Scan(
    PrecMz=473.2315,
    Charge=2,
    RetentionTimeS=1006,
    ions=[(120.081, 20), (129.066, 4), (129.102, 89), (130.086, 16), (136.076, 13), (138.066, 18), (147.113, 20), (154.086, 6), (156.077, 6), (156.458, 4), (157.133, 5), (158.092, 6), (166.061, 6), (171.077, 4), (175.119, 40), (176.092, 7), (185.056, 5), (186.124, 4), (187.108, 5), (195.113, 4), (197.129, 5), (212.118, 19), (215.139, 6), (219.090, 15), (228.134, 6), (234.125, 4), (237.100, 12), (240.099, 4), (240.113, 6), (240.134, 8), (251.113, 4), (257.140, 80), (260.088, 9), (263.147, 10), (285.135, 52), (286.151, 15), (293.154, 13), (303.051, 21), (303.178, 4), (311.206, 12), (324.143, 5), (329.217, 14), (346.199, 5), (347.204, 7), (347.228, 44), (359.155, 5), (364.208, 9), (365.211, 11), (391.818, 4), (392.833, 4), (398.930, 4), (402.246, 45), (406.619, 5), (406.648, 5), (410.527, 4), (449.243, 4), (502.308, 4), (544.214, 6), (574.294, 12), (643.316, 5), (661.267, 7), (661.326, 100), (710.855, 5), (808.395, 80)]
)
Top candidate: HFSGDVQR [99%]
Modified residues: none; Precursor mass error: +2.1 ppm; Backbone bonds with an ion: 6 of 7; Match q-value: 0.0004; Source protein: Catalase (CAT, P00432); Location: 424-431; Taxon: Bos taurus; Order not fixed by the main ion series: G4-D5
Peak annotations:
- 175.119: y1
- 303.178: y2
- 402.246: y3
- 574.294: y5
- 661.326: y6
- 808.395: y7
- 285.135: b2
- 544.214: b5
- 158.092: y1-NH3
- 286.151: y2-NH3
- 643.316: y6-H2O
- 257.140: a2
- 228.134: VQ internal
- 260.088: SGD internal
- 359.155: SGDV internal
- 120.081: imm. F

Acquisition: This sample is of Homo sapiens origin. Conditions of this sample: material: organoid conditioned medium; treatment: forskolin; dose: 10 µM; time: 24 h secretion after 5 days differentiation; extract: 10 kDa filtrate, endogenous peptides. Protein cleavage by trypsin. Spectra were acquired by HCD fragmentation; the instrument was Q Exactive HF.